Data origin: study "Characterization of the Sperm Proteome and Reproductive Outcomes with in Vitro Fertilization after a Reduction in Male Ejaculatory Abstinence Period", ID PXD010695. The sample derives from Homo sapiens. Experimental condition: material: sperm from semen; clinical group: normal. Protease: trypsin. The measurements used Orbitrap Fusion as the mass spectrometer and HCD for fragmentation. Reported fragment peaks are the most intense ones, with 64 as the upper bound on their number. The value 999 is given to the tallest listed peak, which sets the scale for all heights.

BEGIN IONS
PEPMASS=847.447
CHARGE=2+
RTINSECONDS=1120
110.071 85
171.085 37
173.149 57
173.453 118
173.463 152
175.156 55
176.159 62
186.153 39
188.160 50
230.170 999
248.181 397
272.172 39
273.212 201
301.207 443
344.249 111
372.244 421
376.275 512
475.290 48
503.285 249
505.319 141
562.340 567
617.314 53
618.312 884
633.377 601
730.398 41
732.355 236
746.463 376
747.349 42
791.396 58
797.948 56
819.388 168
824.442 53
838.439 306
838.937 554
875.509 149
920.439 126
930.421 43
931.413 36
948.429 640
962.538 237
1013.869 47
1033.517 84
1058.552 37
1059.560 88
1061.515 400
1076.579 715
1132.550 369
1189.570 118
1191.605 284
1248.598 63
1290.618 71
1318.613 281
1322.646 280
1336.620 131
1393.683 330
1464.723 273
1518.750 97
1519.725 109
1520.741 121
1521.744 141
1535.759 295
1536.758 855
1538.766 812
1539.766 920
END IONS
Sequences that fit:
#1 [+229.1629]-AAMDNSEIAGEK[+229.1629]	near certain, 99%
Mods: a TMT 6/10/11-plex tag on the N-terminus and a TMT 6/10/11-plex tag on K12
Theoretical neutral mass: 1692.8758 Da
Matched intensity: 68%
Bond coverage: 11 of 11
Observed mass: 1692.879 Da
Stretches of unproven order: none
Fragment annotation: 230.170 is tag ion, 273.212 is a1, 301.207 is b1, 344.249 is a2, 372.244 is b2, 376.275 is y1, 475.290 is a3, 503.285 is b3, 505.319 is y2, 562.340 is y3, 618.312 is b4, 633.377 is y4, 732.355 is b5, 746.463 is y5, 791.396 is a6, 819.388 is b6, 838.439 is parent-18^2, 838.937 is parent-17^2, 875.509 is y6, 920.439 is a7, 930.421 is b7-18, 948.429 is b7, 962.538 is y7, 1033.517 is a8, 1059.560 is y8-17, 1061.515 is b8, 1076.579 is y8, 1132.550 is b9, 1189.570 is b10, 1191.605 is y9, 1290.618 is a11, 1318.613 is b11, 1322.646 is y10, 1393.683 is y11